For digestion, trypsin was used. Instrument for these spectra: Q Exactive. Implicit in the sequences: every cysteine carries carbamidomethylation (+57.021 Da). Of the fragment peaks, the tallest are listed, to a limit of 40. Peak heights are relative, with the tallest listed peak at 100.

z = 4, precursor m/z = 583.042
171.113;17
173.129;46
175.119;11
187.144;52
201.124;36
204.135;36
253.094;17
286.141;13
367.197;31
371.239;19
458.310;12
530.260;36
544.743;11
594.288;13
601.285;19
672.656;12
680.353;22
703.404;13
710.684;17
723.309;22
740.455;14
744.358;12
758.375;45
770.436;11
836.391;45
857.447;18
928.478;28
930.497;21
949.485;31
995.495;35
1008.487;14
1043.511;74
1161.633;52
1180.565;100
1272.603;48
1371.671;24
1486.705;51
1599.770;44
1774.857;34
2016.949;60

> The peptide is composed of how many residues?
Residue count: 21.

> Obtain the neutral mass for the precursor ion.
A neutral mass of 2328.139 Da follows from (m/z − 1.00728) × 4.

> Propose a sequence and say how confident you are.
VTIGNAHDDLIHDAVLDYYGK
Confidence: high, 99%
Not ruled out: nothing close

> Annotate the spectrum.
173.129 is a2+, 201.124 is b2+, 204.135 is y2+, 286.141 is int. DAV, 367.197 is y3+, 530.260 is y4+, 672.656 is y18+++, 758.375 is y6+, 857.447 is y7+, 928.478 is y8+, 1008.487 is y18++, 1043.511 is y9+, 1180.565 is y10+

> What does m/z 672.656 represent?
The peak at m/z 672.656 belongs to y18+++, i.e. the last 18 residues (GNAHDDLIHDAVLDYYGK), charge 3+.